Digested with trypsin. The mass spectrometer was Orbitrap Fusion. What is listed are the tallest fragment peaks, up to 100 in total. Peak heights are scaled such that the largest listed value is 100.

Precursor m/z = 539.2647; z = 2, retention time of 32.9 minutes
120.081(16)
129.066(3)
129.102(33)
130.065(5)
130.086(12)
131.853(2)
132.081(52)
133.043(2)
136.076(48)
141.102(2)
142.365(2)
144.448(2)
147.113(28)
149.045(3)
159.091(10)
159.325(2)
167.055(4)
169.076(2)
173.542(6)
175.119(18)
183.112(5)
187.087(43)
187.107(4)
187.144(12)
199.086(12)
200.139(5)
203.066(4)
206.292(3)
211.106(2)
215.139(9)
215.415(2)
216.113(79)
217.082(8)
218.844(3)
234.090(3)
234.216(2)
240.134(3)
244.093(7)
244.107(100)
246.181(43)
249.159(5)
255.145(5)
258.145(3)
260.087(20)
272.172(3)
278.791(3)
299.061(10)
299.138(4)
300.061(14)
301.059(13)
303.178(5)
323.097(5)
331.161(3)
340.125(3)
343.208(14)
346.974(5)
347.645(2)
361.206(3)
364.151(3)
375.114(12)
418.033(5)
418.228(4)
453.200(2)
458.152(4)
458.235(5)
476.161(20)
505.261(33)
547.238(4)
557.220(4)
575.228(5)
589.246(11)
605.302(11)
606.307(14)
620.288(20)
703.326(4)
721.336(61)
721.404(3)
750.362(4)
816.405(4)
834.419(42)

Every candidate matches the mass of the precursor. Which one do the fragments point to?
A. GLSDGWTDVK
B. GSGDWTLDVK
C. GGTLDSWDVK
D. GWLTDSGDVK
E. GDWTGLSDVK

Answer: D, GWLTDSGDVK.

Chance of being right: 99%
Fragment matches: 147.113 is y(1) | 246.181 is y(2) | 361.206 is y(3) | 418.228 is y(4) | 505.261 is y(5) | 620.288 is y(6) | 721.336 is y(7) | 834.419 is y(8) | 244.107 is b(2) | 458.235 is b(4) | 129.102 is y(1)-H2O | 130.086 is y(1)-NH3 | 703.326 is y(7)-H2O | 816.405 is y(8)-H2O | 216.113 is a(2) | 187.144 is int(LT-CO) | 203.066 is int(DS) | 215.139 is int(LT) | 217.082 is int(TD) | 260.087 is int(DSG) | 375.114 is int(DSGD) | 159.091 is imm W